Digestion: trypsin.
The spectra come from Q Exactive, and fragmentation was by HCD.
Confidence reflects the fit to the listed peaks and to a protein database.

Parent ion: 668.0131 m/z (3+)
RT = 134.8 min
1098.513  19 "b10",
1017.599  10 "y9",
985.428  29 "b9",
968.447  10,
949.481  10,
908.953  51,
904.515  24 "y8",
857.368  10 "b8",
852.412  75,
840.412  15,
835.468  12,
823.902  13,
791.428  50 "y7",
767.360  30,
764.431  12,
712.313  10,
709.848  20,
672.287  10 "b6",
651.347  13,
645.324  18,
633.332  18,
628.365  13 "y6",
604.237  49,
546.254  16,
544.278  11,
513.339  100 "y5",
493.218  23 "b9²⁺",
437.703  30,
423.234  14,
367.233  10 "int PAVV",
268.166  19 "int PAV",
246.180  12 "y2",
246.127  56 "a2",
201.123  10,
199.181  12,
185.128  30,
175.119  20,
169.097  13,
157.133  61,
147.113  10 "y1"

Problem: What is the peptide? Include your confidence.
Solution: C[+57.0215]LGGHFQGQLIYDPAVVK, probability 99%

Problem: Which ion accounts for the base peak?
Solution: m/z 513.339 corresponds to y5, i.e. the last 5 residues (PAVVK), charge 1+.

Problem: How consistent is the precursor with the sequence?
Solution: Expected m/z 668.0120; deviation +1.6 ppm.

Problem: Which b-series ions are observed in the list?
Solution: b6, b8, b9 and b10.